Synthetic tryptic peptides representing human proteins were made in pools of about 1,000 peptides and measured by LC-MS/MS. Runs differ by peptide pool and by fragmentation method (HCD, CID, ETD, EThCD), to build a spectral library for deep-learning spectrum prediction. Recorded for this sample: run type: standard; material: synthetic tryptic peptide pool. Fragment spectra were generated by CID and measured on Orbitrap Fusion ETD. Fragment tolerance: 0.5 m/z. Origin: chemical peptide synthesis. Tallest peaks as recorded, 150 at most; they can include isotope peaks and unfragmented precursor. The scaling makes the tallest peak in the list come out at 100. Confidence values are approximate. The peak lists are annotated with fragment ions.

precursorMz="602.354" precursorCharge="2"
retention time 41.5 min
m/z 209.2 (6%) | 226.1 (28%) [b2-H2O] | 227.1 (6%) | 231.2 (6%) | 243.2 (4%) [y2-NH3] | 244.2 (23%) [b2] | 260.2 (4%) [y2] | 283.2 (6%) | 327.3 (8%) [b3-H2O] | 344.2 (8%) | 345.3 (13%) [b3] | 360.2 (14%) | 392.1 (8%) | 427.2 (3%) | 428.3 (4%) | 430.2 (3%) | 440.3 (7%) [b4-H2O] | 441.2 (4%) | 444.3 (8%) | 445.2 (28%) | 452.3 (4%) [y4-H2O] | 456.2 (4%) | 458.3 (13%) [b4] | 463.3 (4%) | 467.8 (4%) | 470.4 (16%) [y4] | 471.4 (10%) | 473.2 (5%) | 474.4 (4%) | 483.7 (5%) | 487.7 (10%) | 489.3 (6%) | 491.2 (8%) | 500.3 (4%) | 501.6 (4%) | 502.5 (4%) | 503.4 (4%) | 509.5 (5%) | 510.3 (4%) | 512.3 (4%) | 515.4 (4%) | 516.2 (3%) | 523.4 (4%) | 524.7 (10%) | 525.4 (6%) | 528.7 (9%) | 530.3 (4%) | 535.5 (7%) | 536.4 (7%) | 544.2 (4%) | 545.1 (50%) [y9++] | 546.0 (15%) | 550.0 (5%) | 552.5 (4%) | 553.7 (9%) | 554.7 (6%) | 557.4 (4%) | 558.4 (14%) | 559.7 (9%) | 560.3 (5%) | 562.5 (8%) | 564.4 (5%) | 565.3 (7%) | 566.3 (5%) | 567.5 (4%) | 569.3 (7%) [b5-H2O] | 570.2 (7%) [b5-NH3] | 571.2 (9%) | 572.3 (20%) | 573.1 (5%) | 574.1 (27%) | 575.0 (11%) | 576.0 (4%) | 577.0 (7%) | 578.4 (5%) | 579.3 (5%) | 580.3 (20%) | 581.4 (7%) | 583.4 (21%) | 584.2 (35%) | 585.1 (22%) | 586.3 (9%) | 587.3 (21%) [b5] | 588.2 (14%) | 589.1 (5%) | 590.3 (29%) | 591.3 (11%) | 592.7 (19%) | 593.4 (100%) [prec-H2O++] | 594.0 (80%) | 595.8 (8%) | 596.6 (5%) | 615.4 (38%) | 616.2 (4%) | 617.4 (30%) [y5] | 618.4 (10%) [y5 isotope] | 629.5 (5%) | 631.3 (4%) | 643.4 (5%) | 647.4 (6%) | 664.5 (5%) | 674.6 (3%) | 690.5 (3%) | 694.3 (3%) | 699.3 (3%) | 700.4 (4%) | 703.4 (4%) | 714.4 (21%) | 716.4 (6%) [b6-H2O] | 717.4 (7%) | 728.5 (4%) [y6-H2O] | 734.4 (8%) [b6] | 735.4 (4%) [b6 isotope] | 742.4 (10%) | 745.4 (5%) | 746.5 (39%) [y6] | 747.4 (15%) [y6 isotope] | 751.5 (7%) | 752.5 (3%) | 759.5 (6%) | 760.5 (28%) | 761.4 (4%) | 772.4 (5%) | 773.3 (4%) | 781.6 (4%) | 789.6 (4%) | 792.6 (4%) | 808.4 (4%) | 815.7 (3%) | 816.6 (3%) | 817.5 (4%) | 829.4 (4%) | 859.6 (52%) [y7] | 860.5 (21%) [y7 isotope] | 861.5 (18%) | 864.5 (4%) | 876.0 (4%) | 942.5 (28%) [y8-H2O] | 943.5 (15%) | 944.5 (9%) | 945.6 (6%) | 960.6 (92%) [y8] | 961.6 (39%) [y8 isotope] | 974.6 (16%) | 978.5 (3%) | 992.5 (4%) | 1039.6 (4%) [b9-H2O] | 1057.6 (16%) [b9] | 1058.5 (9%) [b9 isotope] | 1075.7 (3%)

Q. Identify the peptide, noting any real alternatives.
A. DKTIEFPILK 99%

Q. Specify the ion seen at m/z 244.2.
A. m/z 244.2 is assigned as b2, that is, the first 2 residues (DK), charge 1+.

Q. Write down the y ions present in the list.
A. y2, y4, y5, y6, y7, y8 and y9.

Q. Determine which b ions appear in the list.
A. b2, b3, b4, b5, b6 and b9.

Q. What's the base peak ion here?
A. That's prec-H2O++ at m/z 593.4, in other words the whole peptide after loss of water.